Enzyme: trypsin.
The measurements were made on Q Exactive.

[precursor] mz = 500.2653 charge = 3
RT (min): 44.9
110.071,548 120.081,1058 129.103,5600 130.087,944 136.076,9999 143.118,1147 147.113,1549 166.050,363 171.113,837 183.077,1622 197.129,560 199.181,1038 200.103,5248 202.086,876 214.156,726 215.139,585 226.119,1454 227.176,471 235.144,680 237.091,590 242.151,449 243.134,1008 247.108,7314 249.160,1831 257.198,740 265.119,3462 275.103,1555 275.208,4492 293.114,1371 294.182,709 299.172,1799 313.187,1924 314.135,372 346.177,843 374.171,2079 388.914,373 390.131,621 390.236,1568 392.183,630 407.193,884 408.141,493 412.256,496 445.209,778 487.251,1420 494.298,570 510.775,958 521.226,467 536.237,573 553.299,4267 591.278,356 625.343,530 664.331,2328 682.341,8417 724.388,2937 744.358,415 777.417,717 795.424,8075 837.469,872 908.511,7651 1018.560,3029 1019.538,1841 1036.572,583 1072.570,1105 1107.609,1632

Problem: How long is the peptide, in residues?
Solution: 12 residues.

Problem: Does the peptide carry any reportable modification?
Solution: Modifications to report: none.

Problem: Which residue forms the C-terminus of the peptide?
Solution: K, lysine.

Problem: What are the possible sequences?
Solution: EYVAQLIEYDKK [0.99]

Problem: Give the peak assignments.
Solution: 129.103 (y1-H2O), 130.087 (y1-NH3), 136.076 (immonium Y), 143.118 (internal-VA-CO), 147.113 (y1), 171.113 (internal-VA), 199.181 (internal-LI-CO), 200.103 (internal-AQ), 214.156 (internal-QL-CO), 215.139 (internal-IE-CO), 227.176 (internal-LI), 242.151 (internal-QL), 243.134 (internal-IE), 257.198 (y2-H2O), 265.119 (a2), 275.103 (b2-H2O), 275.208 (y2), 293.114 (b2), 299.172 (internal-VAQ), 313.187 (internal-AQL), 374.171 (b3-H2O), 390.131 (internal-EYD-H2O), 390.236 (y3), 392.183 (b3), 407.193 (internal-YDK), 408.141 (internal-EYD), 412.256 (internal-VAQL), 445.209 (b4-H2O), 521.226 (internal-IEYD), 536.237 (internal-EYDK), 553.299 (y4), 591.278 (b5), 664.331 (y5-H2O), 682.341 (y5), 777.417 (y6-H2O), 795.424 (y6), 908.511 (y7), 1018.560 (y8-H2O), 1019.538 (y8-NH3), 1036.572 (y8), 1107.609 (y9)

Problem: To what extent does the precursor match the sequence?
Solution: The calculated m/z equals 500.2644; accordingly, the error equals +1.7 ppm.